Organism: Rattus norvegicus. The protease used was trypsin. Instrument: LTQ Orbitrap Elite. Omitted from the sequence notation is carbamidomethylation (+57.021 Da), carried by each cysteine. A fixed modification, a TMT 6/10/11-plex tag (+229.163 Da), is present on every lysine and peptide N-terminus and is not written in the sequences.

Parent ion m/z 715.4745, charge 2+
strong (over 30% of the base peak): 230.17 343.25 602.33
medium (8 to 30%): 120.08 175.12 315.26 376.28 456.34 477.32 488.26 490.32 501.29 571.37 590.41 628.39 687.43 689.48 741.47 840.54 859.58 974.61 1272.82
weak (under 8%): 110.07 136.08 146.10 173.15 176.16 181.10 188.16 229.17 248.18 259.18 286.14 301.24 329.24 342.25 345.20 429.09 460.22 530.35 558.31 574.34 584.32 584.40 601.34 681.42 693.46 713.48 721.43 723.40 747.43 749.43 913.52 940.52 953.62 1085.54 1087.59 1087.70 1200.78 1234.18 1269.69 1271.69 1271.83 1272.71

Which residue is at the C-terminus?
K (lysine).

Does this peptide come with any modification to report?
Modifications to report: none.

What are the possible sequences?
LIDGIVLTK, probability 99%

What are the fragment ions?
230.17 -> whole tag | 286.14 -> int IDG | 315.26 -> a1 | 343.25 -> b1 | 376.28 -> y1 | 456.34 -> b2 | 477.32 -> y2 | 571.37 -> b3 | 590.41 -> y3 | 628.39 -> b4 | 689.48 -> y4 | 713.48 -> a5 | 741.47 -> b5 | 840.54 -> b6 | 859.58 -> y6 | 953.62 -> b7 | 974.61 -> y7 | 1087.70 -> y8

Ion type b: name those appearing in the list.
b1, b2, b3, b4, b5, b6 and b7.